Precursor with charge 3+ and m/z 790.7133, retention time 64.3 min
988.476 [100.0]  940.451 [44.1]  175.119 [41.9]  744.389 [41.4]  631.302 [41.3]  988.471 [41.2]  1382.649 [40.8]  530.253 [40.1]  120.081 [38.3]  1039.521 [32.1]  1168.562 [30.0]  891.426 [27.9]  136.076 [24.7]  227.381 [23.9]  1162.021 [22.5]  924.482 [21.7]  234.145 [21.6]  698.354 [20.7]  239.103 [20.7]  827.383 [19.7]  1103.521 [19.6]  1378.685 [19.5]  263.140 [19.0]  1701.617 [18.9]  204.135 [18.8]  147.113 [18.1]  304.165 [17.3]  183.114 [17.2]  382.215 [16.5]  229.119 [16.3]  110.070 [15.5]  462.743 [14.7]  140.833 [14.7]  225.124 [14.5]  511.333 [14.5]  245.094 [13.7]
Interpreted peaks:
  110.070 imm H
  136.076 imm Y
  175.119 y1
  229.119 internal VE
  245.094 internal PM(+15.99)
  304.165 y2
  530.253 y4
  631.302 y5
  744.389 y6
  891.426 y7
  924.482 y8-CH4SO
  940.451 b9
  988.476 y8
  1039.521 b10
  1103.521 y9
  1168.562 b11
  1382.649 b13
Sequence: (-17.03)-QYGTISHGIVEVDPM(+15.99)LTPEER
Est. probability: 99%
Calculated monoisotopic mass: 2369.1209 Da
Intensity explained: 59%
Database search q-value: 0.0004
Organism: Homo sapiens
Observed mass: 2369.118 Da

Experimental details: Organism of origin: Homo sapiens. The peptides result from digestion with trypsin. MS used: Q Exactive HF.